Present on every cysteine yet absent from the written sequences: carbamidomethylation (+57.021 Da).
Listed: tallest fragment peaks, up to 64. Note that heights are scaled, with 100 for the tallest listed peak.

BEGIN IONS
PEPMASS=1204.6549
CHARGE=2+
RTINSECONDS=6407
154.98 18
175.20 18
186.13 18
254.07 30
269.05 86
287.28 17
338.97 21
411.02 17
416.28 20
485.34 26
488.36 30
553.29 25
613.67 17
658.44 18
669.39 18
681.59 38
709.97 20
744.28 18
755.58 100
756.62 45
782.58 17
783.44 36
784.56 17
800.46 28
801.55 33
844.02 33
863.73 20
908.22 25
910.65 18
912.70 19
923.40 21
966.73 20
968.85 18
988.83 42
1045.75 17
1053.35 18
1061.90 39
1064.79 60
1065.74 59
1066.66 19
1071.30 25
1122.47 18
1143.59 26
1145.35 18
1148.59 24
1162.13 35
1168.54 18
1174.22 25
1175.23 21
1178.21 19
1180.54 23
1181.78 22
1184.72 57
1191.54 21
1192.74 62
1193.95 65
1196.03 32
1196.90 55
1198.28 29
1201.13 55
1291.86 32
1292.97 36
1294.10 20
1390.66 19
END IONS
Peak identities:
| m/z | ion |
|---|---|
| 175.20 | y1 |
| 186.13 | b2 |
| 287.28 | b3 |
| 416.28 | b4-18 |
| 488.36 | y4 |
| 658.44 | y6 |
| 669.39 | b7-18 |
| 755.58 | y7 |
| 756.62 | y7 13C |
| 782.58 | b8-18 |
| 783.44 | b8-17 |
| 784.56 | b8-17 13C |
| 800.46 | b8 |
| 1061.90 | y20^2 |
| 1064.79 | y10 |
| 1192.74 | y11 |
| 1196.03 | prec-18^2 |
| 1291.86 | y12 |
Putative peptide: NATFPGVIGEMVQPIVPAVLEAR [99%]
Modified residues: none
Matched intensity: 32%
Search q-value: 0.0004
Precursor neutral mass: 2407.295 Da
Order not shown by the fragments: N1-A2, F4-I8, G9-M11, P14-V16, A18-V19, L20-A22

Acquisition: Material from Methylorubrum extorquens PA1 was analysed. Recorded for this sample: strain: PA1; material: bacterial cells. Cleaved with trypsin. Measured on Orbitrap Fusion (HCD). Fragment masses are of low resolution, good to about 0.5 m/z.